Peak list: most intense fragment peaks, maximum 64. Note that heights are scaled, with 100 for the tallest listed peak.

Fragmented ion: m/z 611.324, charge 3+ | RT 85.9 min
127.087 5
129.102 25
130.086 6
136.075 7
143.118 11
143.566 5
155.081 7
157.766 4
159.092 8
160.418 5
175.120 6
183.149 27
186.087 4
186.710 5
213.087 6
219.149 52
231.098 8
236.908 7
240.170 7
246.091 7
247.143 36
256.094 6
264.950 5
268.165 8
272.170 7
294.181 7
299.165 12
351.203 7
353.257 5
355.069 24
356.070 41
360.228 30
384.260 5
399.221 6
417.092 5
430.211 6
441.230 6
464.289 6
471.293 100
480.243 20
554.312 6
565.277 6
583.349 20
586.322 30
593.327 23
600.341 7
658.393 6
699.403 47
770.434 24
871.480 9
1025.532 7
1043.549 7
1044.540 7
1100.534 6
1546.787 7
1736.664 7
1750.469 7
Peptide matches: {"FVILGGAMGDTALDPAGVK": "99%"}
Share of listed intensity explained: 50%
Protein: Large ribosomal subunit protein uL10 (rplJ, A1B013)
Position in protein: 103-121
Neutral mass: 1830.950 Da
Order not shown by the fragments: F1-V2, L4-A7, G9-D10, P15-K19
Annotated peaks:
ion	m/z
y1-H2O	129.102
y1-NH3	130.086
internal GGA	186.087
internal DP	213.087
a2	219.149
b2	247.143
b3	360.228
y5	471.293
y6	586.322
b7	658.393
y7	699.403
y8	770.434
y9	871.480
y11-H2O	1025.532
y11	1043.549

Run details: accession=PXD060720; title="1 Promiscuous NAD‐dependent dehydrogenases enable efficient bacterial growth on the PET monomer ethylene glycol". Taxonomy: Paracoccus denitrificans SD1. Sample conditions: material: cells. enzyme=trypsin. Tandem mass spectra were obtained on Orbitrap Exploris 480 by means of HCD fragmentation.